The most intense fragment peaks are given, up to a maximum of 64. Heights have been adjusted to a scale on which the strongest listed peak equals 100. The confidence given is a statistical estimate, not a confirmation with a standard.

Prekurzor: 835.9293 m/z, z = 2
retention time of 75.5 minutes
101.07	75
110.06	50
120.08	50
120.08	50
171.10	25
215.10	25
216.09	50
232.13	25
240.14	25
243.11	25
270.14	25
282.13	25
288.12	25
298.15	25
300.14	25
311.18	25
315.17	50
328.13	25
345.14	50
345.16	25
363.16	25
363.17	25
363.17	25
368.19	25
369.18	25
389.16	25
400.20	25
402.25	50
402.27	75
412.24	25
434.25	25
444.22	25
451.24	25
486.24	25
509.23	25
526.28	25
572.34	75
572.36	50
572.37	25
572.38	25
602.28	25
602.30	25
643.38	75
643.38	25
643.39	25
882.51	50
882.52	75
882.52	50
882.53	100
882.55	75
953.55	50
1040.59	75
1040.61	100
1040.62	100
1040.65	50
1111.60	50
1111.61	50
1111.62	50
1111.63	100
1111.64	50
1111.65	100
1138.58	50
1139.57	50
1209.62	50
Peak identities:
120.08  Imm-F
315.17  internal-SQV
345.16  b3-H2O+
363.17  b3+
402.25  y4+
444.22  b4-H2O+
526.28  y11++
572.36  y6+
602.30  b6-H2O+
643.39  y7+
882.52  y10-H3PO4+
953.55  y11-H3PO4+
1040.59  y12-H3PO4+
1111.62  y13-H3PO4+
1138.58  y12+
1209.62  y13+
Rank 1: FSQVASAGS(+79.97)LAGLGLGR, probability 99%
Modified residues: phosphorylation on S9
Chemical formula: C69H116N21O25P
Calculated monoisotopic mass: 1669.8189 Da
Precursor error: +15.1 ppm
Intensity explained: 25%
Backbone bonds with an ion: 7 of 16
Neutral mass: 1669.844 Da
Order taken from the database: F1-Q3, A7-L10, G12-L13, G14-R17

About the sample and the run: The sample under study is from Chlamydomonas reinhardtii. Protease for the digest: trypsin. Run on TripleTOF 5600.